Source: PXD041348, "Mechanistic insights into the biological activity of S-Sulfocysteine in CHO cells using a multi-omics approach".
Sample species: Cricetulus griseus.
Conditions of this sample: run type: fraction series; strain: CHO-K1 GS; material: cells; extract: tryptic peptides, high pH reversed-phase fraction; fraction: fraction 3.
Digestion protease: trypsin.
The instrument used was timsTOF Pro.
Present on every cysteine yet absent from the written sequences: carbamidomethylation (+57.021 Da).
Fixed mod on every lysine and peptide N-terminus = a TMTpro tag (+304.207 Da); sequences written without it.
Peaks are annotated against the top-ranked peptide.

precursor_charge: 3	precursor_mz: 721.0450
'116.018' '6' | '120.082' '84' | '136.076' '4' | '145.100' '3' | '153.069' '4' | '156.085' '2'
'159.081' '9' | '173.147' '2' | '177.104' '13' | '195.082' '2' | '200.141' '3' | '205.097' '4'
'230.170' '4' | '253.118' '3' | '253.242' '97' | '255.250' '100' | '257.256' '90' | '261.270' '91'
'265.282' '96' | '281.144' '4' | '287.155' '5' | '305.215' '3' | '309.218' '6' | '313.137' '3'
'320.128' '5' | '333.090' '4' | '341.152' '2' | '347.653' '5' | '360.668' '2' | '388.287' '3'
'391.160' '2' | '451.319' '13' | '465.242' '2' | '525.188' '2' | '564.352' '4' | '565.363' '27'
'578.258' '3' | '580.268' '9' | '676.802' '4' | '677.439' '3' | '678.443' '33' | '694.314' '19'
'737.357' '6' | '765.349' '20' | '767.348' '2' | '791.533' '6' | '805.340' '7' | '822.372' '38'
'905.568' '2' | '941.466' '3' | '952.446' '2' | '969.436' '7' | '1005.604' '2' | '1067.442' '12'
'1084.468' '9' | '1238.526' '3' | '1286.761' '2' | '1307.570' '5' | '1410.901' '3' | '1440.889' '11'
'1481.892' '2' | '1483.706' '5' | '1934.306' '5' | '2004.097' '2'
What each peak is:
451.319: y(1) +K
565.363: y(2) +N
678.443: y(3) +L
791.533: y(4) +I
905.568: y(5) +N
465.242: b(1) +C
580.268: b(2) +D
694.314: b(3) +N
765.349: b(4) +A
822.372: b(5) +G
969.436: b(6) +F
1084.468: b(7) +D
1483.706: b(11)
805.340: b(5)-NH3
1067.442: b(7)-NH3
1238.526: b(9)-H2O
737.357: a(4)
391.160: int. AGFD
120.082: imm. F
305.215: tag ion
Match: CDNAGFDATNILNK
Confidence in the match: very high
Theoretical neutral mass: 2160.1130 Da
Intensity explained: 33%
Bonds covered: 12 of 13
Residues whose order the peaks leave open: A8-T9